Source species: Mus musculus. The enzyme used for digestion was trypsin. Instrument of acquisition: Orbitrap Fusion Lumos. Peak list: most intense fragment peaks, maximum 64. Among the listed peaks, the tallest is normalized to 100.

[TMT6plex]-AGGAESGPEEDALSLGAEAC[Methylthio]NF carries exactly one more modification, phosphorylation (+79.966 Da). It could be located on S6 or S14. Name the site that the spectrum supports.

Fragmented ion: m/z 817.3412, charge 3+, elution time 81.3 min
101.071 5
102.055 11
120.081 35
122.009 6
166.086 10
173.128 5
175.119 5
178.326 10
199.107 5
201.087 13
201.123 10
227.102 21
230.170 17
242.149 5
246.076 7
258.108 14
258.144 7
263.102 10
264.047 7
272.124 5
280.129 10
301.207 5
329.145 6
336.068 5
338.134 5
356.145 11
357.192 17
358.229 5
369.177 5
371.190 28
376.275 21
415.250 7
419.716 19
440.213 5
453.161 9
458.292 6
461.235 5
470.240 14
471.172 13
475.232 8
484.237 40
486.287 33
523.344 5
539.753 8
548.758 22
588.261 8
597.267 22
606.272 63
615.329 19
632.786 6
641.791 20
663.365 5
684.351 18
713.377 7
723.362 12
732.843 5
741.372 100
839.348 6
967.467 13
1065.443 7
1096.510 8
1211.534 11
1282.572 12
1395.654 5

Site: S6. Peptide: [TMT6plex]-AGGAES[Phospho]GPEEDALSLGAEAC[Methylthio]NF. Putting the modification on S6 matches b7+ at 839.348 and b9+ at 1065.443; putting it on S14 does not.

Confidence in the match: 99%
Fragment matches: y1+ = 166.086, y2+ = 280.129, b1+ = 301.207, b2+ = 358.229, b3+ = 415.250, b4+ = 486.287, b5+ = 615.329, b7+ = 839.348, b9+ = 1065.443, y2-NH3+ = 263.102, b6-H3PO4+ = 684.351, b7-H3PO4+ = 741.372, b9-H3PO4+ = 967.467, b10-H3PO4+ = 1096.510, b11-H3PO4+ = 1211.534, b12-H3PO4+ = 1282.572, b13-H3PO4+ = 1395.654, a4+ = 458.292, int. LGA = 242.149, int. GAE = 258.108, int. SLG = 258.144, int. AEA = 272.124, int. GAEA = 329.145, int. PEE-H2O = 338.134, int. PEE = 356.145, int. LGAE = 371.190, int. PEED = 471.172, imm E = 102.055, imm F = 120.081, cleaved tag = 230.170